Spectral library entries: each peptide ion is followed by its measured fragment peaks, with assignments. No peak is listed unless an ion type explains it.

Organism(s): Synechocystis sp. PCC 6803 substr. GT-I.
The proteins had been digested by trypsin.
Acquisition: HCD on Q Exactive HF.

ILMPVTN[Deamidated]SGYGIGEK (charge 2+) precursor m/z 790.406
129.1023|3 "y1-H2O"
130.0863|1 "y1-NH3"
136.0760|3 "immonium Y"
147.1127|3 "y1"
169.1338|37 "int. PV-CO"
197.1287|24 "int. PV"
199.1808|52 "a2"
201.1058|4 "int. MP-CO"
201.1237|3 "int. VT"
227.1755|100 "b2"
229.1006|4 "int. MP"
280.1659|4 "int. PVT-H2O"
298.1761|9 "int. PVT"
300.1554|4 "int. IGE"
328.1686|12 "int. MPV"
333.1763|8 "y3"
358.2162|4 "b3"
413.2039|7 "int. PVTN[Deamidated]"
429.2180|1 "int. MPVT"
446.2619|1 "y4"
500.2365|7 "int. PVTN[Deamidated]S"
503.2826|7 "y5"
513.7403|1 "y10(2+)"
602.7964|9 "y12-H2O(2+)"
611.8015|40 "y12(2+)"
666.3447|4 "y6"
668.3181|1 "y13-H2O(2+)"
677.3218|19 "y13(2+)"
723.3674|9 "y7"
810.3992|30 "y8"
925.4256|30 "y9"
1008.4656|4 "y10-H2O"
1026.4741|64 "y10"
1125.5435|13 "y11"
1204.5887|5 "y12-H2O"
1222.5955|82 "y12"
1335.6144|1 "y13-H2O"
1353.6375|11 "y13"
P(correct): 0.99

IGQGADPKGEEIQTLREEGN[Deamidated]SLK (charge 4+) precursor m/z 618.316
171.1130|14 "b2"
186.0871|10 "int. GQ"
226.1551|19 "int. PK"
243.1088|6 "int. GQG"
260.1978|8 "y2"
271.1770|2 "a3"
299.1717|8 "b3"
347.2292|28 "y3"
372.1517|9 "int. QGAD"
412.2179|2 "int. ADPK"
519.2776|5 "y5"
524.2472|5 "b6-H2O"
541.2635|2 "int. PKGEE"
542.2579|7 "b6"
574.3021|2 "y10(2+)"
611.3189|10 "y16(3+)"
629.8207|2 "y11-NH3(2+)"
638.3303|10 "y11(2+)"
643.6689|100 "y17(3+)"
682.0114|2 "y18(3+)"
682.3448|4 "y18(3+) 13C"
694.8715|4 "y12(2+)"
695.3726|7 "y12(2+) 13C"
705.6899|5 "y19(3+)"
724.6972|49 "y20(3+)"
759.3950|8 "y13(2+)"
767.3846|11 "y21(3+)"
767.7178|17 "y21(3+) 13C"
786.3909|95 "y22(3+)"
843.4178|2 "y15-H2O(2+)"
843.9175|2 "y15-NH3(2+)"
852.4258|52 "y15(2+)"
907.9583|7 "y16-NH3(2+)"
916.4741|9 "y16(2+)"
955.9929|5 "y17-H2O(2+)"
964.9997|38 "y17(2+)"
1022.5154|2 "y18(2+)"
1078.0392|2 "y20-NH3(2+)"
1086.5376|5 "y20(2+)"
1106.0321|2 "b21(2+)"
P(correct): 0.98

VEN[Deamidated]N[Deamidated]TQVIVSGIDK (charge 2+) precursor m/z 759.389
129.1024|14 "y1-H2O"
130.0863|9 "y1-NH3"
143.1181|8 "int. GI-CO"
147.1128|25 "y1"
171.1129|8 "int. GI"
185.1651|11 "int. VI-CO"
201.1237|100 "a2"
213.1603|11 "int. VI"
217.0824|7 "int. N[Deamidated]T"
228.1345|4 "int. QV"
229.1185|64 "b2"
262.1398|25 "y2"
314.0991|12 "int. N[Deamidated]N[Deamidated]T-H2O"
332.1082|12 "int. N[Deamidated]N[Deamidated]T"
344.1452|3 "b3"
432.2459|24 "y4"
460.1689|9 "int. N[Deamidated]N[Deamidated]TQ"
519.2775|74 "y5"
618.3466|72 "y6"
645.3363|12 "y12(2+)"
670.2691|14 "b6-H2O"
688.2790|4 "b6"
709.8554|4 "y13(2+)"
731.4299|96 "y7"
787.3447|3 "b7"
830.4991|56 "y8"
882.4198|3 "b8-H2O"
941.5328|12 "y9-NH3"
958.5571|39 "y9"
1059.6083|33 "y10"
1174.6346|21 "y11"
1271.6425|7 "y12-H2O"
1272.6388|8 "y12-NH3"
1289.6587|81 "y12"
1400.6869|4 "y13-H2O"
1418.6997|8 "y13"
P(correct): 0.99

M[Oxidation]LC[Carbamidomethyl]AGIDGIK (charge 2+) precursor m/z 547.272
84.0814|10 "immonium K-NH3"
86.0970|47 "immonium L/I"
88.0398|2 "immonium D"
129.1024|11 "y1-H2O"
130.0864|6 "y1-NH3"
133.0431|13 "immonium C(cam)"
143.1181|13 "int. GI-CO"
147.1128|25 "y1"
171.1130|4 "int. GI"
197.1290|5 "b2-CH4SO"
233.1319|100 "a2"
261.1270|16 "b2"
289.0972|3 "int. C[Carbamidomethyl]AG"
317.2182|25 "y3"
357.1603|6 "b3-CH4SO"
421.1573|12 "b3"
432.2456|13 "y4"
515.2743|18 "precursor-CH4SO(2+)"
545.3312|6 "y5"
602.3521|30 "y6"
673.3882|31 "y7"
816.3932|5 "y8-NH3"
833.4191|70 "y8"
946.5019|11 "y9"
P(correct): 0.99

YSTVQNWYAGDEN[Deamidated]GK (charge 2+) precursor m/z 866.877
129.1025|9 "y1-H2O"
130.0863|3 "y1-NH3"
136.0758|57 "immonium Y"
147.1129|8 "y1"
159.0919|8 "immonium W"
173.1288|27 "int. TV-CO"
183.1133|4 "int. TV-H2O"
186.1243|2 "y2-H2O"
201.1233|14 "int. TV"
204.1346|53 "y2"
223.1077|21 "a2"
228.1346|13 "int. VQ"
233.0920|21 "b2-H2O"
243.1087|10 "int. QN"
251.1026|18 "b2"
270.1453|8 "int. STV-H2O"
288.1553|2 "int. STV"
301.1293|6 "int. NW"
301.1497|2 "y3-H2O"
311.1719|2 "int. TVQ-H2O"
319.1613|45 "y3"
329.1820|7 "int. TVQ"
334.1398|96 "b3-H2O"
342.1782|7 "int. VQN"
352.1501|20 "b3"
416.2116|3 "int. STVQ"
417.1226|2 "int. GDEN[Deamidated]"
423.2233|14 "a4"
429.1862|6 "int. QNW"
430.1942|18 "y4-H2O"
433.2078|25 "b4-H2O"
448.2039|40 "y4"
451.2184|8 "b4"
464.1940|6 "int. NWY"
535.2286|3 "int. NWYA"
561.2679|3 "b5-H2O"
563.2314|11 "y5"
579.2771|4 "b5"
602.2430|9 "y6-H2O"
620.2526|66 "y6"
632.7674|11 "y11-H2O(2+)"
673.2789|8 "y7-H2O"
675.3087|4 "b6-H2O"
676.2943|6 "b6-NH3"
691.2890|92 "y7"
693.3139|3 "b6"
732.8215|3 "y13-H2O(2+)"
733.3220|8 "y13-NH3(2+)"
836.3406|10 "y8-H2O"
854.3531|100 "y8"
858.3625|3 "precursor-NH3(2+)"
862.3752|6 "b7-NH3"
879.3997|4 "b7"
1025.4385|3 "b8-NH3"
1040.4327|58 "y9"
1136.4683|6 "y10-H2O"
1137.4501|12 "y10-NH3"
1154.4744|69 "y10"
1264.5243|10 "y11-H2O"
1265.5098|47 "y11-NH3"
1282.5333|41 "y11"
1381.6091|21 "y12"
1482.6462|9 "y13"
1569.6788|4 "y14"
P(correct): 0.99